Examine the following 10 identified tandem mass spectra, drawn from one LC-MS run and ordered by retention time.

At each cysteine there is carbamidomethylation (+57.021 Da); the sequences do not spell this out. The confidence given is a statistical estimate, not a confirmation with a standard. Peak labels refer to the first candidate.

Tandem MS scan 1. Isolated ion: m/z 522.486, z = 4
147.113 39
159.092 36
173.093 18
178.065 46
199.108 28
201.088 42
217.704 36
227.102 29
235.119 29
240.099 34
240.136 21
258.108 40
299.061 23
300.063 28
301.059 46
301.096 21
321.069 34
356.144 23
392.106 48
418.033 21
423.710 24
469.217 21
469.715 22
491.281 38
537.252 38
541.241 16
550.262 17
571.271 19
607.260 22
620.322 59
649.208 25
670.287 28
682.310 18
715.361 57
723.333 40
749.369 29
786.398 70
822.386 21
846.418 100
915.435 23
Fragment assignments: 147.113 = y(1), 159.092 = Imm-W, 356.144 = int. PEE, 423.710 = y(7)²⁺, 469.217 = b(7)²⁺, 469.715 = b(7)²⁺ isotope, 491.281 = y(4), 537.252 = b(4), 541.241 = b(9)²⁺, 571.271 = int. PEESK, 620.322 = y(5), 723.333 = b(5), 749.369 = y(6), 846.418 = y(7)
Proposed sequence: HRQDWVDSGCPEESKEK
Confidence in the match: confident, 99%
Also possible: none in contention
Calculated monoisotopic mass: 2085.9174 Da
Matched intensity: 38%
Cleavages seen: 9 of 16
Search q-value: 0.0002
Measured neutral mass: 2085.915 Da

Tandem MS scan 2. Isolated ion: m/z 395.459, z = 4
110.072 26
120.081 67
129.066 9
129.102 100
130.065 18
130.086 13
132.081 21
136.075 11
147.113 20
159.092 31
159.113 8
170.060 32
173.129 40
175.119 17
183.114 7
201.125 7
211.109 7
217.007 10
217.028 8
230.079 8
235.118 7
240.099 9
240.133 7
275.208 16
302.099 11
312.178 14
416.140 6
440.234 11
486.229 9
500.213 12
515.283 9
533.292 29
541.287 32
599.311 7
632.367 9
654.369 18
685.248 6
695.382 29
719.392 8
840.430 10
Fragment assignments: 120.081 = Imm-F, 129.102 = y(1)-H2O, 130.086 = y(1)-NH3, 147.113 = y(1), 275.208 = y(2), 486.229 = int. KQND, 515.283 = y(4)-H2O, 533.292 = y(4), 599.311 = b(5), 632.367 = y(5), 719.392 = y(6)
Proposed sequence: LKQNDFNSVEEKK
Confidence in the match: confident, 99%
Also possible: none in contention
Calculated monoisotopic mass: 1577.8049 Da
Matched intensity: 40%
Cleavages seen: 6 of 12
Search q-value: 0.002
Measured neutral mass: 1577.807 Da

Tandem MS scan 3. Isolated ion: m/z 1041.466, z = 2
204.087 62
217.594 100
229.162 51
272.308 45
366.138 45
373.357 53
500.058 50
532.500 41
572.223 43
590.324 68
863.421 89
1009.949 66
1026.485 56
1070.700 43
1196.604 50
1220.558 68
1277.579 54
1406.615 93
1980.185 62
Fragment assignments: 590.324 = y(5), 863.421 = y(8), 1026.485 = y(9), 1220.558 = y(11), 1277.579 = y(12), 1406.615 = y(13)
Proposed sequence: TGQEM[Oxidation]IEGGHYASDNVTTR
Confidence in the match: probable, 90%
Also possible: none in contention
Calculated monoisotopic mass: 2080.9120 Da
Matched intensity: 38%
Cleavages seen: 6 of 18
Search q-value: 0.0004
Measured neutral mass: 2080.917 Da

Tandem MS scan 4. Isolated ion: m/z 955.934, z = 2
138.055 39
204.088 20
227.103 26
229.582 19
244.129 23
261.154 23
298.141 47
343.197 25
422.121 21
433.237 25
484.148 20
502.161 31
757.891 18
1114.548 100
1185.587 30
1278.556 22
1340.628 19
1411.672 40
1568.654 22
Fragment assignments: 227.103 = b(2)-NH3, 244.129 = b(2), 261.154 = y(3), 343.197 = b(3), 433.237 = y(5), 1568.654 = y(14)
Proposed sequence: DKVQYECATGYYTAGGK
Confidence in the match: probable, 90%
Also possible: none in contention
Calculated monoisotopic mass: 1909.8516 Da
Matched intensity: 25%
Cleavages seen: 4 of 16
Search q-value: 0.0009
Measured neutral mass: 1909.853 Da

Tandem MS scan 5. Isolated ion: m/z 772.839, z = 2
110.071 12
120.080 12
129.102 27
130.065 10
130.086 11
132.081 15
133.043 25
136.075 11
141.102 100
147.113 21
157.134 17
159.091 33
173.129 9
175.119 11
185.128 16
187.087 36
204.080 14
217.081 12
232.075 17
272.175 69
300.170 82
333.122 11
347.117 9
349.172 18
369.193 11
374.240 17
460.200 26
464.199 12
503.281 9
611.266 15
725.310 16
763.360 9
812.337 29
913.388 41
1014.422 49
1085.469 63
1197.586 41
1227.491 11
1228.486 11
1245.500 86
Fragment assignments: 120.080 = Imm-F, 129.102 = y(1)-H2O, 130.086 = y(1)-NH3, 133.043 = Imm-C(cam), 147.113 = y(1), 159.091 = Imm-W, 204.080 = int. CA-CO, 232.075 = int. CA, 272.175 = a(2), 300.170 = b(2), 333.122 = int. CAT, 347.117 = int. WC, 349.172 = y(3), 460.200 = b(3), 464.199 = y(4), 611.266 = y(5), 725.310 = y(6), 812.337 = y(7), 913.388 = y(8), 1014.422 = y(9), 1085.469 = y(10), 1227.491 = y(11)-H2O, 1228.486 = y(11)-NH3, 1245.500 = y(11)
Proposed sequence: LWCATTSNFDSDK
Confidence in the match: confident, 99%
Also possible: none in contention
Calculated monoisotopic mass: 1543.6613 Da
Matched intensity: 68%
Cleavages seen: 10 of 12
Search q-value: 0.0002
Measured neutral mass: 1543.663 Da

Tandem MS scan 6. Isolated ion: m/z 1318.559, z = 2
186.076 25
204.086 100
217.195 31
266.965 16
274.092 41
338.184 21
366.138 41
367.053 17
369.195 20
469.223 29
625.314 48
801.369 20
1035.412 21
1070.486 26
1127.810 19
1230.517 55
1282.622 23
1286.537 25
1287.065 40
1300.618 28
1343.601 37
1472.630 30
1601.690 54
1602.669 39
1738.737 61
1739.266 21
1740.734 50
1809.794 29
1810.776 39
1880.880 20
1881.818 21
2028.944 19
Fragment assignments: 338.184 = y(2), 469.223 = y(3), 625.314 = y(5), 1035.412 = b(9), 1070.486 = y(9), 1230.517 = y(10), 1343.601 = y(11), 1472.630 = y(12), 1601.690 = y(13), 1738.737 = y(14), 1809.794 = y(15)
Proposed sequence: FGFCPM[Oxidation]AAHEEICTTNEGVMYR
Confidence in the match: probable, 90%
Also possible: none in contention
Calculated monoisotopic mass: 2635.0964 Da
Matched intensity: 39%
Cleavages seen: 10 of 21
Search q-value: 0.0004
Measured neutral mass: 2635.103 Da

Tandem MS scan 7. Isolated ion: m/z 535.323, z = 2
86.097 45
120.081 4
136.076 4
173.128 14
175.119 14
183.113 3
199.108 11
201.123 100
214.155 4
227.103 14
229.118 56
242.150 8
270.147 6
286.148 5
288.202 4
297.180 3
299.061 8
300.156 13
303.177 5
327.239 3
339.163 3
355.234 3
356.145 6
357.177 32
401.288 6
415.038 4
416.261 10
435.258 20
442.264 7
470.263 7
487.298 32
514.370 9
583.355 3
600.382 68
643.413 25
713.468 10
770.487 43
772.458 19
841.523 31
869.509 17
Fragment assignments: 86.097 = Imm-L/I, 175.119 = y(1), 201.123 = a(2), 214.155 = int. IQ-CO, 229.118 = b(2), 242.150 = int. IQ, 286.148 = y(2)-NH3, 300.156 = b(3), 303.177 = y(2), 339.163 = b(4)-H2O, 355.234 = int. LAGI, 357.177 = b(4), 416.261 = y(3), 442.264 = a(5), 470.263 = b(5), 487.298 = y(4), 600.382 = y(5), 713.468 = y(6), 770.487 = y(7), 841.523 = y(8)
Proposed sequence: DLAGIIAIQR
Confidence in the match: confident, 99%
Also possible: none in contention
Calculated monoisotopic mass: 1068.6291 Da
Matched intensity: 73%
Cleavages seen: 8 of 9
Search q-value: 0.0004
Measured neutral mass: 1068.631 Da
Probable second peptide in the scan: LSPEELLLR (2+), giving 288.202 = y(2), 401.288 = y(3), 514.370 = y(4), 643.413 = y(5), 772.458 = y(6), 869.509 = y(7)

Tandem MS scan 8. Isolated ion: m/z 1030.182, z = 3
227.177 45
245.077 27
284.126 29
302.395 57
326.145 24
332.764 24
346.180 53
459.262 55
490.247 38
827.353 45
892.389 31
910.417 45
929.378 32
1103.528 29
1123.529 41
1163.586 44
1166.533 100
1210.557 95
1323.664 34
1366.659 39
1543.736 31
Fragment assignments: 346.180 = b(3), 459.262 = b(4), 490.247 = y(4), 892.389 = y(7)-H2O, 910.417 = y(7), 1123.529 = y(9), 1210.557 = y(10), 1323.664 = y(11), 1543.736 = y(13)
Proposed sequence: VVM[Oxidation]LVIFGHCPLYGYISNVQEYDLDK
Confidence in the match: probable, 90%
Also possible: none in contention
Calculated monoisotopic mass: 3087.5086 Da
Matched intensity: 46%
Cleavages seen: 8 of 25
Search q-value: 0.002
Measured neutral mass: 3087.524 Da

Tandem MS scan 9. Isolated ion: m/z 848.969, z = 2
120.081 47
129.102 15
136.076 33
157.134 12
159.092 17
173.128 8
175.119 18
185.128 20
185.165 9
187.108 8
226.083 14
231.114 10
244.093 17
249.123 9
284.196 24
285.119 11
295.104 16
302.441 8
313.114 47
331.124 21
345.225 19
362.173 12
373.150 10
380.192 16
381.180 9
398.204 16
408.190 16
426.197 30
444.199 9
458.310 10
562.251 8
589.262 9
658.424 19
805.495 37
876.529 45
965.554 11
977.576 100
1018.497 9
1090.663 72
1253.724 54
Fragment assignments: 120.081 = Imm-F, 136.076 = Imm-Y, 175.119 = y(1), 226.083 = b(2)-H2O, 231.114 = int. FT-H2O, 244.093 = b(2), 249.123 = int. FT, 284.196 = int. IGI, 313.114 = b(3)-H2O, 331.124 = b(3), 345.225 = y(3), 426.197 = b(4)-H2O, 458.310 = y(4), 589.262 = b(5)-H2O, 658.424 = y(6), 805.495 = y(7), 876.529 = y(8), 977.576 = y(9), 1090.663 = y(10), 1253.724 = y(11)
Proposed sequence: ENSLYLTAFTVIGIR
Confidence in the match: confident, 99%
Also possible: none in contention
Calculated monoisotopic mass: 1695.9196 Da
Matched intensity: 72%
Cleavages seen: 11 of 14
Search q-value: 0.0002
Measured neutral mass: 1695.923 Da

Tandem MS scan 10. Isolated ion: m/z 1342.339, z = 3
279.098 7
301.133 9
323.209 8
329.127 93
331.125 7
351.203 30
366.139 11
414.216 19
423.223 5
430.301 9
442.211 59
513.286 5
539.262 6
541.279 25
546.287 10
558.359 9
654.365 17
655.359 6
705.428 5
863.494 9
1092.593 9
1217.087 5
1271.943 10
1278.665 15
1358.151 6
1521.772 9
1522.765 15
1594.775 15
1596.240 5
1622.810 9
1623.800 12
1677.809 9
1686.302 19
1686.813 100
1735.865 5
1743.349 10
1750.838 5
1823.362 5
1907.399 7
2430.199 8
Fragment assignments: 329.127 = int. PAC, 430.301 = y(4), 442.211 = int. IPAC, 513.286 = a(5), 539.262 = int. PACLP, 541.279 = b(5), 558.359 = y(6), 654.365 = b(6), 705.428 = y(7), 863.494 = y(9), 1092.593 = y(11), 1278.665 = y(13), 1521.772 = y(15), 1522.765 = y(15) isotope, 1622.810 = y(16), 1623.800 = y(16) isotope, 1677.809 = y(31)-NH3²⁺, 1686.302 = y(31)²⁺, 1735.865 = b(16)-NH3
Proposed sequence: VIPACLPSPNYVVADRTECFITGWGETQGTFGAGLLK
Confidence in the match: probable, 90%
Also possible: none in contention
Calculated monoisotopic mass: 4023.9863 Da
Matched intensity: 54%
Cleavages seen: 10 of 36
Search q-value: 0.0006
Measured neutral mass: 4023.995 Da

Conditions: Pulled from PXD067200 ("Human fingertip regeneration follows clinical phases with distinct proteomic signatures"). Taxon: Homo sapiens. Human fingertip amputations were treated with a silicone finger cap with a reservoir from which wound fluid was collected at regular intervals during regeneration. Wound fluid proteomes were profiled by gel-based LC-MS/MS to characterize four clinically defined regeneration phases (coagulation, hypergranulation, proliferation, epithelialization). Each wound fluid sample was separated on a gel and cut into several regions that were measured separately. The peptides result from digestion with trypsin. Mass spectrometer: Q Exactive HF.